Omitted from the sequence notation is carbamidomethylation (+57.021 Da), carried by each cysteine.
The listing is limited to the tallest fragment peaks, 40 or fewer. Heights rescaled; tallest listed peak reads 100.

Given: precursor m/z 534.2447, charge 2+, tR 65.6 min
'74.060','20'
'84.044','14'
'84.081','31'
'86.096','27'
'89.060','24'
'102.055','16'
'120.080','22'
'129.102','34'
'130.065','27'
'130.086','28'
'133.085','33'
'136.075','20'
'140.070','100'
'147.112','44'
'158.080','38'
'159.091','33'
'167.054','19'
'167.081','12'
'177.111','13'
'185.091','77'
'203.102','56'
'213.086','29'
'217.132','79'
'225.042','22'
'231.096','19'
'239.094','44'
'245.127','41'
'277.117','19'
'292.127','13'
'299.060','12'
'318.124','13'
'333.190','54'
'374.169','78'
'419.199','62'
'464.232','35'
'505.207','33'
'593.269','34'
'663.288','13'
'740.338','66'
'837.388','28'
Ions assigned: {"147.112": "y1+", "333.190": "y2+", "464.232": "y3+", "593.269": "y4+", "740.338": "y5+", "837.388": "y6+", "419.199": "y6++", "231.096": "b2+", "129.102": "y1-H2O+", "130.086": "y1-NH3+", "213.086": "b2-H2O+", "102.055": "a1+", "203.102": "a2+", "374.169": "int PFE", "505.207": "int PFEM", "74.060": "immonium T", "84.044": "immonium E-H2O", "84.081": "immonium K-NH3", "120.080": "immonium F", "159.091": "immonium W"}
Ranked matches: {"ETPFEMWK": 0.99}
Mods: none
Chemical formula: C50H70N10O14S
Calculated mass: 1066.4794 Da
Intensity explained: 53%
Cleavages seen: 6 of 7
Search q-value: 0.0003
Protein: Putative Sulfite reductase, contains SirA-like domain (NITMOv2_0334, A0A0K2G838)
Location: 331-338
Taxon: Nitrospira moscoviensis
Observed mass: 1066.475 Da

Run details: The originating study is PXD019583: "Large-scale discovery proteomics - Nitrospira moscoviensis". Derived from Nitrospira moscoviensis. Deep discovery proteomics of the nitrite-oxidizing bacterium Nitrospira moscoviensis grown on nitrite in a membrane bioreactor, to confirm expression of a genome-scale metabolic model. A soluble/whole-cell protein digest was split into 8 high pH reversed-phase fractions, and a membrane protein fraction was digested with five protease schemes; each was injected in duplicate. Recorded for this sample: run type: fraction series; strain: M-1; genome: NZ_CP011801.1; material: cells; medium: NOB mineral salts medium with nitrite; setting: membrane bioreactor, steady state; extract: soluble protein fraction, high pH reversed-phase fractionated; fraction: high pH fraction 5. Protein cleavage by trypsin. The measurements were made on Q Exactive.